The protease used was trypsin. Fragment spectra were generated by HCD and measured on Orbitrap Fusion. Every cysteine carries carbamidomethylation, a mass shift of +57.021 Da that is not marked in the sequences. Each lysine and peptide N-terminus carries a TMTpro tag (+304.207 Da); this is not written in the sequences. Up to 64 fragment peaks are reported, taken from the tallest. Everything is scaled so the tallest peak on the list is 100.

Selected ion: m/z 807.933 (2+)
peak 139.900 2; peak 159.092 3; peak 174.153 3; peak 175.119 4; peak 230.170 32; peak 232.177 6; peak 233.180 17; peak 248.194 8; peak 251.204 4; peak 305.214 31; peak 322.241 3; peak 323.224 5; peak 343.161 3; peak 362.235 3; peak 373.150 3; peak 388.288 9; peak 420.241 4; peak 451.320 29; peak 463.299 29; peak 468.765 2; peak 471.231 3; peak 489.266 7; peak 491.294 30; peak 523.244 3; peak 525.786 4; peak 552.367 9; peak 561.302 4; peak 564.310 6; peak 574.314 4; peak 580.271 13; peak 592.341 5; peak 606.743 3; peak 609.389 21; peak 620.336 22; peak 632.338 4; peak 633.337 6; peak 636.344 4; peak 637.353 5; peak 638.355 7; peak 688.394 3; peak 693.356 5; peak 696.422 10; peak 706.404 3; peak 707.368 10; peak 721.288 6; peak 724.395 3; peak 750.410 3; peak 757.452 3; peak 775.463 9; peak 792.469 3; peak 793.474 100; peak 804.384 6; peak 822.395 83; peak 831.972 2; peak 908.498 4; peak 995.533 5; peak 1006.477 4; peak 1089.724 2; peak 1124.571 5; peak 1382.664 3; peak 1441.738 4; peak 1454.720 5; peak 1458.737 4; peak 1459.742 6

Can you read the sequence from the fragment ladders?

The precursor ion at m/z 807.933 carries charge 2+, so its neutral mass is 1613.851 Da.

From a start of water plus a proton (19.018), the y ions read from the C-terminal end:
y1 451.320: +432.302 = K(+304.21)
y2 552.367: +101.047 = T
y3 609.389: +57.022 = G
y4 696.422: +87.033 = S
y5 793.474: +97.052 = P
y6 908.498: +115.024 = D
y7 995.533: +87.035 = S
y8 1124.571: +129.038 = E
From: last y ion; to: whole peptide (MH+); difference: 490.29 = W with the terminal +304.21

b ladder from the N-terminus, baseline proton = 1.007:
b1 491.294: +490.287 = W with the terminal +304.21
b2 620.336: +129.042 = E
b3 707.368: +87.032 = S
b4 822.395: +115.027 = D
b6 1006.477: +184.082 = possibly P + S (order not shown)
Interval from the last b ion to the full peptide (MH+ less H2O): 590.37 = an unresolved gap

With a calculated mass of 1613.855 Da, WESDPSGTK is the matched peptide.

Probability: 99%
Marked peaks:
451.320: y1+
552.367: y2+
609.389: y3+
696.422: y4+
793.474: y5+
908.498: y6+
995.533: y7+
1124.571: y8+
491.294: b1+
620.336: b2+
707.368: b3+
822.395: b4+
1006.477: b6+
775.463: y5-H2O+
489.266: y7-H2O++
804.384: b4-H2O+
463.299: a1+
592.341: a2+
343.161: internal-PSGT
159.092: imm(W)
305.214: tag ion